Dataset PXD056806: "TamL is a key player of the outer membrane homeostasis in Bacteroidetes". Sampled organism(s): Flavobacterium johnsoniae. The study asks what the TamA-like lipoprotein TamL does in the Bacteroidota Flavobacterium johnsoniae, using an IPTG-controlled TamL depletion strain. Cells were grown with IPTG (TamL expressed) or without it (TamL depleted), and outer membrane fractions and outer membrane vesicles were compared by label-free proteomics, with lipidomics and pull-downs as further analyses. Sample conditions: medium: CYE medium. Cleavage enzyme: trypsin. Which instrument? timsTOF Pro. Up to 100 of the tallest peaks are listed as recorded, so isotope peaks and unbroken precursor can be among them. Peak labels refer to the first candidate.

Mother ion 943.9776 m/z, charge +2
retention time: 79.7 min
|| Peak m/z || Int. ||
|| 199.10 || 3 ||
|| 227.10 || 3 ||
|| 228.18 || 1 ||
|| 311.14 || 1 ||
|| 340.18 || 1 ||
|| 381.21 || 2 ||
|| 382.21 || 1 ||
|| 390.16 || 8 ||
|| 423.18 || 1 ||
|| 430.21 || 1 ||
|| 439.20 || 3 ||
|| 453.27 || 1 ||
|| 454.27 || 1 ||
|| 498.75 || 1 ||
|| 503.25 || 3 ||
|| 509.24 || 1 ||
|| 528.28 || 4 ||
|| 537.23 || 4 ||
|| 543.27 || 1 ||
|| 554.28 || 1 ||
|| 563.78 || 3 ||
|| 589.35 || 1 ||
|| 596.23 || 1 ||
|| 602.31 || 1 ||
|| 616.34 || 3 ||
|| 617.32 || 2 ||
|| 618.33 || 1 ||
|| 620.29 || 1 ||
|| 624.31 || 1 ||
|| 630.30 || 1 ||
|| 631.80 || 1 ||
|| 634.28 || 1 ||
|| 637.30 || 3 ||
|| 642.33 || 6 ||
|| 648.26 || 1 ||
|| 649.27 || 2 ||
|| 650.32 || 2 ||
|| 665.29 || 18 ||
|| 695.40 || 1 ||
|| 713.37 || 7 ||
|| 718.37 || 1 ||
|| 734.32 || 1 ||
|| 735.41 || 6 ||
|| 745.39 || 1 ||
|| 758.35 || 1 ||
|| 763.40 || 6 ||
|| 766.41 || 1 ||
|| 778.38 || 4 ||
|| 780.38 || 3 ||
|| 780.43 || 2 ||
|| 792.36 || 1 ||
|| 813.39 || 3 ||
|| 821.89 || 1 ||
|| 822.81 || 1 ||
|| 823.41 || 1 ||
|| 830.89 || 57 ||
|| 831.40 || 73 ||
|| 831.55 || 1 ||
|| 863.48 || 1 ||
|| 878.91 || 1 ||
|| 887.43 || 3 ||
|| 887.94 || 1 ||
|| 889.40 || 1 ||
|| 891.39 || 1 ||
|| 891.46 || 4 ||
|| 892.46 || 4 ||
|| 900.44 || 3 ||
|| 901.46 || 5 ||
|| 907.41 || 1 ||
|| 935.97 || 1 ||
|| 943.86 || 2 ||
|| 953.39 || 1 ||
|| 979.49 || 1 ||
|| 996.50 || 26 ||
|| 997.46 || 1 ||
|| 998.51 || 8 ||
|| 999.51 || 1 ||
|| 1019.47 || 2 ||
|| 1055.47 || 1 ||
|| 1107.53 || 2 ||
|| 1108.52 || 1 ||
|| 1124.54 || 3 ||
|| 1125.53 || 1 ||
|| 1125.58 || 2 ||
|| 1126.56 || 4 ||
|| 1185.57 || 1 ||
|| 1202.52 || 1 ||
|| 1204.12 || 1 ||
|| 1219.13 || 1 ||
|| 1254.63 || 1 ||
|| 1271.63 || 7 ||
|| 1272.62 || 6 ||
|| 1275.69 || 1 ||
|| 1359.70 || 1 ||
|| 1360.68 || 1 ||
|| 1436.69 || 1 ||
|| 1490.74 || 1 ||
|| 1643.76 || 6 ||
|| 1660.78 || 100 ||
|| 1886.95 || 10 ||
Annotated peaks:
y3 381.21
y4 528.28
y5 642.33
y6 713.37
y8 996.50
y8^2 498.75
y9 1124.54
y10 1271.63
y13 1660.78
y13^2 830.89
y14^2 887.43
b4 453.27
b5 616.34
b6 763.40
b7 891.46
y9-17 1107.53
y13-17 1643.76
y13-18^2 821.89
y14-17^2 878.91
b6-18 745.39
p 1886.95
int. PE 227.10
int. LPE 340.18
int. PEY 390.16
int. YFQ 439.20
int. LPEY 503.25
int. PEYFQ 665.29
y3+i 382.21
y13^2+i 831.40
y14^2+i 887.94
b7+i 892.46
y10+i 1272.62
Likeliest peptide: LLPEYFQPWANFYAK, probability 99%
Mods: none
Molecular formula: C95H127N19O22
Calculated mass: 1885.9403 Da
Share of listed intensity explained: 77%
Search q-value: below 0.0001
Protein match: Glucosylceramidase (SAMN05444388_101372, A0A1M5GE51)
Location: 201-215
Species: Flavobacterium johnsoniae